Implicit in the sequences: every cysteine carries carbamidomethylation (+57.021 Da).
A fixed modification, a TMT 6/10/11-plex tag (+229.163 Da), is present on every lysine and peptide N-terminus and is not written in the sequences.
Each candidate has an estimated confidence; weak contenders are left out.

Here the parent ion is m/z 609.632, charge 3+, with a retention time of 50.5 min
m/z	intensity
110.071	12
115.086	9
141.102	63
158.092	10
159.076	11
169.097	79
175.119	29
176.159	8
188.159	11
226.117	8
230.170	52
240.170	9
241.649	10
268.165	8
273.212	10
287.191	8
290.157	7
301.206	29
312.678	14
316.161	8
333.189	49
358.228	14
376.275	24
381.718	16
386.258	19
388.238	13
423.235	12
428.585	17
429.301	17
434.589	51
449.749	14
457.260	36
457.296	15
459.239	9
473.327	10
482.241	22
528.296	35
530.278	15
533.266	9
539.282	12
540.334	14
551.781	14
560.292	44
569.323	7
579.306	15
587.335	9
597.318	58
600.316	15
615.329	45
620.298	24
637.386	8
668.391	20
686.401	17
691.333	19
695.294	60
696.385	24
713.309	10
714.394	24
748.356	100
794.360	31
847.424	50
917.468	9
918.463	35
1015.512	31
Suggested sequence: ASS[Phospho]ASVPAVGASAEGTR - 95%
PTMs: phosphorylation on S3; Calculated mass: 1825.8774 Da; Explained intensity: 59%; Protein: Pantothenate kinase 2, mitochondrial (PANK2, Q9BZ23); Protein's organism: Homo sapiens; Order not fixed by the main ion series: S3-S5, A13-E14, G15-T16
Matched peaks: y8 at 748.356, int(PA) at 169.097, int(PA-CO) at 141.102, b5-H2O at 695.294, whole tag at 230.170, y9 at 847.424, y3 at 333.189, b5-H3PO4 at 615.329, b3-H3PO4 at 457.260, b4-H3PO4 at 528.296, y10 at 918.463, y11 at 1015.512, b6-H2O at 794.360, y1 at 175.119, b1 at 301.206, y6 at 620.298, b6-H3PO4 at 714.394, y7 at 691.333, b2 at 388.238, int(AS) at 159.076, a1 at 273.212, y1-NH3 at 158.092, b5 at 713.309, y5 at 533.266, int(VPA) at 268.165, y3-NH3 at 316.161

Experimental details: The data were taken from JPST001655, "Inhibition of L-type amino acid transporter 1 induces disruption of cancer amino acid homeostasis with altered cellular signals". The biological source of the sample is Homo sapiens. Sample conditions: material: biliary tract cancer cells; strain: KKU-055; time: 30 min; extract: Fe(III)-IMAC phosphopeptide enrichment. The peptides result from digestion with trypsin. The spectra were recorded on Q Exactive.